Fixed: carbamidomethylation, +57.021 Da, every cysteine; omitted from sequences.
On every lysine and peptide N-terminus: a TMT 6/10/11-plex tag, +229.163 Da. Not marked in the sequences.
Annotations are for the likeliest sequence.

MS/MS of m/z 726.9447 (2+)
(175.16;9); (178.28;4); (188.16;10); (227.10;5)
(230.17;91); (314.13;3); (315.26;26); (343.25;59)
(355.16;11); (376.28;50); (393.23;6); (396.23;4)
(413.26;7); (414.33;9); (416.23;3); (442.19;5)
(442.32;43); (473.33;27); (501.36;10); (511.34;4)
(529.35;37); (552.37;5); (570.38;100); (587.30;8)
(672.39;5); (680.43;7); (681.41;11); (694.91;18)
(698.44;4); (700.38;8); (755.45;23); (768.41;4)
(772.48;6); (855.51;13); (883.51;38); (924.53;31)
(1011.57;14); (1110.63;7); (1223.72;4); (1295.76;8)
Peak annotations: 227.10 = internal PE, 230.17 = cleaved tag, 314.13 = internal SPE, 315.26 = a1+, 343.25 = b1+, 355.16 = internal PEQ, 376.28 = y1+, 414.33 = a2+, 442.19 = internal SPEQ, 442.32 = b2+, 473.33 = y2+, 501.36 = a3+, 511.34 = b3-H2O+, 529.35 = b3+, 552.37 = y3-H2O+, 570.38 = y3+, 680.43 = y4-H2O+, 681.41 = y4-NH3+, 698.44 = y4+, 755.45 = b5+, 855.51 = a6+, 883.51 = b6+, 924.53 = y6+, 1011.57 = y7+, 1110.63 = y8+
Candidate: LVSPEQPPK
Assignment confidence: 0.99
Competing matches: none
Modified residues: only the fixed ones | Elemental formula: C61[13C]8H115N13[15N]2O18 | Calculated mass: 1451.8754 Da | Share of listed intensity explained: 86% | Precursor neutral mass: 1451.875 Da | Order not shown by the fragments: P4-E5

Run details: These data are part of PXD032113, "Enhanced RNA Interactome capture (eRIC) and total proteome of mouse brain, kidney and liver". The material is from Mus musculus. The protease here was trypsin. The spectra were recorded on Orbitrap Fusion Lumos.